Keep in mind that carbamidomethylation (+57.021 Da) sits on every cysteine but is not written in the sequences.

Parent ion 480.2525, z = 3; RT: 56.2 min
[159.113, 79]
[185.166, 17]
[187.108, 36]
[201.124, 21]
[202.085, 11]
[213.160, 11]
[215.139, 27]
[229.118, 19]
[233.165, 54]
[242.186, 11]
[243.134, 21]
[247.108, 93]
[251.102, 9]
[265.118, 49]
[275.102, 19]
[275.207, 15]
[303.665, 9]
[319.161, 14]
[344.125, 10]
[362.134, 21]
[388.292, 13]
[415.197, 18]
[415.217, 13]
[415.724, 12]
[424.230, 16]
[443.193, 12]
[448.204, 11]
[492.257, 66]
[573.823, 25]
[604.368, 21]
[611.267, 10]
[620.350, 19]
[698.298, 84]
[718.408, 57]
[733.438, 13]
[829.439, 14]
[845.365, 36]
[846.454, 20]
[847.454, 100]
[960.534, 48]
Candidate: EYSVIENSEIKK (0.99)
PTMs: none | Elemental formula: C63H103N15O23 | Matched intensity: 35% | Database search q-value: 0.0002 | Protein's organism: Aquifex aeolicus | Order not shown by the fragments: E1-Y2, S3-V4, S8-E9
What each peak is:
275.207 → y2
388.292 → y3
604.368 → y5
718.408 → y6
847.454 → y7
424.230 → y7++
960.534 → y8
573.823 → y10++
829.439 → y7-H2O
415.724 → y7-NH3++
275.102 → b2-H2O
362.134 → b3-H2O
265.118 → a2

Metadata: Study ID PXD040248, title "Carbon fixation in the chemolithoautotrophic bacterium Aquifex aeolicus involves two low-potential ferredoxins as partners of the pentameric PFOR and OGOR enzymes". Derived from Aquifex aeolicus. Conditions of this sample: strain: VF5; material: cells; medium: SME mineral medium with H2/CO2 and thiosulfate; time: late exponential phase; extract: soluble fraction. Digested with trypsin. Note that the data were acquired on Q Exactive with HCD fragmentation.